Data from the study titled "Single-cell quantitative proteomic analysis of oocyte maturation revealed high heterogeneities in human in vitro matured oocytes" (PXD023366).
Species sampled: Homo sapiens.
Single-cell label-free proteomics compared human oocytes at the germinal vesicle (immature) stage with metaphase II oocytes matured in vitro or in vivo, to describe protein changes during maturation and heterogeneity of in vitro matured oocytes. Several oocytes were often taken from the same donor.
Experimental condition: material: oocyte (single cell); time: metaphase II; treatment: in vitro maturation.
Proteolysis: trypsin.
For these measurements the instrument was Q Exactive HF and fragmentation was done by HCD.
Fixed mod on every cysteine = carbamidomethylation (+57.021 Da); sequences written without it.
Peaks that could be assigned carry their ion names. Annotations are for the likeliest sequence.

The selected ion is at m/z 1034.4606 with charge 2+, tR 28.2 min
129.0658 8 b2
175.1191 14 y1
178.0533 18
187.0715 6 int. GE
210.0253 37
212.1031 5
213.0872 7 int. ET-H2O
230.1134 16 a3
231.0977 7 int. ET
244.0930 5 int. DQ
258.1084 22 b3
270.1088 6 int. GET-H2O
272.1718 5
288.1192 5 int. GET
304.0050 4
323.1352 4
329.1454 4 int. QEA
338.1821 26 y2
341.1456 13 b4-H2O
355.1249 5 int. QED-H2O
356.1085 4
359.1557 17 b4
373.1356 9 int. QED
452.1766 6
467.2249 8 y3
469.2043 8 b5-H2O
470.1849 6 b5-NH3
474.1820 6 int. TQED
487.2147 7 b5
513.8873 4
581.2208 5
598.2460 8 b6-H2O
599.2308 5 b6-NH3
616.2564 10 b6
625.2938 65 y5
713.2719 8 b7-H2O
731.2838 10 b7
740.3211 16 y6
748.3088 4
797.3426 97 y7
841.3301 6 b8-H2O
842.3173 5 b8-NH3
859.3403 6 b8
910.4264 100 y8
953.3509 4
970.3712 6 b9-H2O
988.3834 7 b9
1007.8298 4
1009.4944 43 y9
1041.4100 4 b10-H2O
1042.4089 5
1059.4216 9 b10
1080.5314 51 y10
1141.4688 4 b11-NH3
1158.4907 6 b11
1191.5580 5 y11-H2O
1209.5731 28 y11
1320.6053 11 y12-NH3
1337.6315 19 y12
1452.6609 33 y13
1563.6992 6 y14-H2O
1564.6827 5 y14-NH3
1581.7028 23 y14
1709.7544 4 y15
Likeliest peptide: AGETQEDQEAVLGDGTEYR (very high)
Elemental formula: C84H130N24O37
Theoretical neutral mass: 2066.9029 Da
Precursor mass error: +1.8 ppm
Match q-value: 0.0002
Source protein: NACHT, LRR and PYD domains-containing protein 14 (NLRP14, Q86W24)
Species: Homo sapiens
Residues whose order the peaks leave open: A1-G2, G15-T16